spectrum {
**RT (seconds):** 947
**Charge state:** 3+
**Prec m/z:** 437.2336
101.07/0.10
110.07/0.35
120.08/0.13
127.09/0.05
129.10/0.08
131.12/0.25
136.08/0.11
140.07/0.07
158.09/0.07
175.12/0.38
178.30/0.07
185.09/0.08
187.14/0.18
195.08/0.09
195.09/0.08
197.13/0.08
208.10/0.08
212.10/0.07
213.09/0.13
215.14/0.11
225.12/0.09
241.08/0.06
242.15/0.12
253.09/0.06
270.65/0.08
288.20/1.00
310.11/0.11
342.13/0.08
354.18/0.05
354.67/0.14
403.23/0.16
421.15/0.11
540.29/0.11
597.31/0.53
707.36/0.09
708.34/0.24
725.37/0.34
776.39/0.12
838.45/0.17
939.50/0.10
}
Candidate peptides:
1. LQETLQGHDLR, 0.99
Formula: C55H92N18O19
Observed mass: 1308.679 Da
Peak assignments: immonium Q (101.07), immonium H (110.07), y1-NH3 (158.09), y1 (175.12), internal TL-CO (187.14), internal GH (195.09), internal TL-H2O (197.13), internal TL (215.14), b2-NH3 (225.12), b2 (242.15), internal HD (253.09), y4²⁺ (270.65), y2 (288.20), internal GHD (310.11), y6-H2O²⁺ (354.18), y6-NH3²⁺ (354.67), y3 (403.23), y4 (540.29), y5 (597.31), y6-H2O (707.36), y6-NH3 (708.34), y6 (725.37), y7 (838.45), y8 (939.50)

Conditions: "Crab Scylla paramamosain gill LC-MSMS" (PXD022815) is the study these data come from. The analysed material came from Scylla paramamosain. Digestion enzyme: trypsin. Instrument: Orbitrap Fusion Lumos, HCD.